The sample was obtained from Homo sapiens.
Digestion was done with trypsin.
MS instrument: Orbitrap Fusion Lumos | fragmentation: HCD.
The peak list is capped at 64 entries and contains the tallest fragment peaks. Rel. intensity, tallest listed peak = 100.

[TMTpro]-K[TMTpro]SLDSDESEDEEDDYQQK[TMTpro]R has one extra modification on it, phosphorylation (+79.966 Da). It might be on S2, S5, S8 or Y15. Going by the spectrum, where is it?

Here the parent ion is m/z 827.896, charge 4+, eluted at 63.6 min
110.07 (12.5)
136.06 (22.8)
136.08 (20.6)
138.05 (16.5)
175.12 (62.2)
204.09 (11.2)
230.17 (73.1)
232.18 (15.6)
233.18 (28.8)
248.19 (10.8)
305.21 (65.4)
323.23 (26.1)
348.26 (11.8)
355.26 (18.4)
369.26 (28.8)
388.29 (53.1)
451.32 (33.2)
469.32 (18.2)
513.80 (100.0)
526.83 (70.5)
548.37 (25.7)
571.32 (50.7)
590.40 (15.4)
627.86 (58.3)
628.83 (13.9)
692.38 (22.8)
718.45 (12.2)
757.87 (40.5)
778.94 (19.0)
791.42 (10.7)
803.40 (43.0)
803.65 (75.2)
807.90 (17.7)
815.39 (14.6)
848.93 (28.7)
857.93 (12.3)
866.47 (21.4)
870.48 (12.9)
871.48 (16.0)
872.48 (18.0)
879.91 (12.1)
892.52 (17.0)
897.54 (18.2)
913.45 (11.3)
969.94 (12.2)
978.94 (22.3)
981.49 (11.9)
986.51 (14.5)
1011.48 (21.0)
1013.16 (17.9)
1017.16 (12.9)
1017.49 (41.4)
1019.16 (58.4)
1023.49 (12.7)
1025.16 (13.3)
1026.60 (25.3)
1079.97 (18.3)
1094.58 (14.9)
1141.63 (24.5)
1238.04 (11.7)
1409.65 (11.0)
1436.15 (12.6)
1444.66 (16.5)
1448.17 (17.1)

b6(2+) at 627.86 and b7(2+) at 692.38 will fit S8 but will not fit S5. It is S8, and not S2, that fits b4(2+) at 526.83, b6(2+) at 627.86 and b7(2+) at 692.38. Checked against y5(2+) at 513.80, y6(2+) at 571.32 and y9(2+) at 757.87: S8 fits, no fit for Y15. Modification site S8, peptide [TMTpro]-K[TMTpro]SLDSDES[Phospho]EDEEDDYQQK[TMTpro]R.

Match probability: 99%
Peak labels: 175.12 [y1]; 1026.60 [y5]; 513.80 [y5(2+)]; 1141.63 [y6]; 571.32 [y6(2+)]; 628.83 [y7(2+)]; 757.87 [y9(2+)]; 815.39 [y10(2+)]; 879.91 [y11(2+)]; 369.26 [b1(2+)]; 469.32 [b3(2+)]; 526.83 [b4(2+)]; 627.86 [b6(2+)]; 692.38 [b7(2+)]; 590.40 [y2-NH3]; 718.45 [y3-NH3]; 978.94 [y13-H3PO4(2+)]; 1079.97 [y15-H3PO4(2+)]; 791.42 [b9-H3PO4(2+)]; 848.93 [b10-H3PO4(2+)]; 913.45 [b11-H3PO4(2+)]; 803.40 [precursor-H3PO4(4+)]; 136.08 [immonium Y]; 305.21 [intact tag]; 803.65 [precursor-H3PO4(4+) M+1]